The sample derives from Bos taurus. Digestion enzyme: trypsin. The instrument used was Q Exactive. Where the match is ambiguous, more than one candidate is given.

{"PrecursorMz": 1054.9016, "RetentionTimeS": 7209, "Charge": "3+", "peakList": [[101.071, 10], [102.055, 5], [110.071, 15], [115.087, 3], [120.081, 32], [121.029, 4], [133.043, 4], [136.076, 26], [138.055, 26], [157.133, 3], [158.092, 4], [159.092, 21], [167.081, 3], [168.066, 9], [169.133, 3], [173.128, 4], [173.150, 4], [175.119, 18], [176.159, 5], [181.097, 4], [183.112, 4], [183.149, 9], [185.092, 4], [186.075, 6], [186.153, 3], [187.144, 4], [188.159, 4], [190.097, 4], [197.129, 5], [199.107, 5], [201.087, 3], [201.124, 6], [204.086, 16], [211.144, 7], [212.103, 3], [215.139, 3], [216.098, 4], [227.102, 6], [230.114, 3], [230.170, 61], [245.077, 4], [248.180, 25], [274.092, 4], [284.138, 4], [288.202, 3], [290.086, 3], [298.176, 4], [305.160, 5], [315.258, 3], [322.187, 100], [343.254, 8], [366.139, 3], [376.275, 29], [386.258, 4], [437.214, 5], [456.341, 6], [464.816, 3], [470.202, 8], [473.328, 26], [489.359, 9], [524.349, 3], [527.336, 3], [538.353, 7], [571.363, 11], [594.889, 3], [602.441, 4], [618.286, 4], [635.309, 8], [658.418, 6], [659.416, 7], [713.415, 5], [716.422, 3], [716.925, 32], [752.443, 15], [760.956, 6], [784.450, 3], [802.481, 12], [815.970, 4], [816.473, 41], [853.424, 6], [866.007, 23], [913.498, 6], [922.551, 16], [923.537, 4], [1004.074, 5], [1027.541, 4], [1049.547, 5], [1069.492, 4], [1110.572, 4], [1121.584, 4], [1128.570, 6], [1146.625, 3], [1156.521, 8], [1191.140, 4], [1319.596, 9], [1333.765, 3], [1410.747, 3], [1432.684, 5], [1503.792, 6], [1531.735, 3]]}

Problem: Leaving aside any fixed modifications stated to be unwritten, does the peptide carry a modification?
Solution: Yes. Reportable: a TMT 6/10/11-plex tag on the N-terminus, a TMT 6/10/11-plex tag on K4 and deamidation on N21.

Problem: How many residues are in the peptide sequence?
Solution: Its length is 23 residues.

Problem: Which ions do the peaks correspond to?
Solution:
m/z 175.119: y1 +R
m/z 322.187: y2 +F
m/z 437.214: y3 +N(deam)
m/z 635.309: y5 +PT
m/z 853.424: y7 +AF
m/z 1069.492: y9 +SE
m/z 1156.521: y10 +S
m/z 1319.596: y11 +Y
m/z 1432.684: y12 +L
m/z 1531.735: y13 +V
m/z 343.254: b1 +(tmt)-L
m/z 456.341: b2 +L
m/z 571.363: b3 +D
m/z 464.816: b4++ +K(tmt)
m/z 538.353: b5++ +F
m/z 594.889: b6++ +I
m/z 659.416: b7++ +E
m/z 716.925: b8++ +D
m/z 752.443: b9++ +A
m/z 816.473: b10++ +Q
m/z 866.007: b11++ +V
m/z 922.551: b12++ +L
m/z 1004.074: b13++ +Y
m/z 1191.140: b17++
m/z 158.092: y1-NH3
m/z 305.160: y2-NH3
m/z 618.286: y5-NH3
m/z 1146.625: b16-H2O++
m/z 315.258: a1
m/z 181.097: int. PT-H2O
m/z 199.107: int. PT
m/z 201.087: int. EA
m/z 245.077: int. ED
m/z 101.071: imm(Q)
m/z 102.055: imm(E)
m/z 120.081: imm(F)
m/z 136.076: imm(Y)
m/z 230.170: cleaved tag

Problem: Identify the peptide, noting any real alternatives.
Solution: (tmt)-LLDK(tmt)FIEDAQVLYSSEAFPTN(deam)FR
Probability correct: 99%

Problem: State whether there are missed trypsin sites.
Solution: The count is 1, after K4.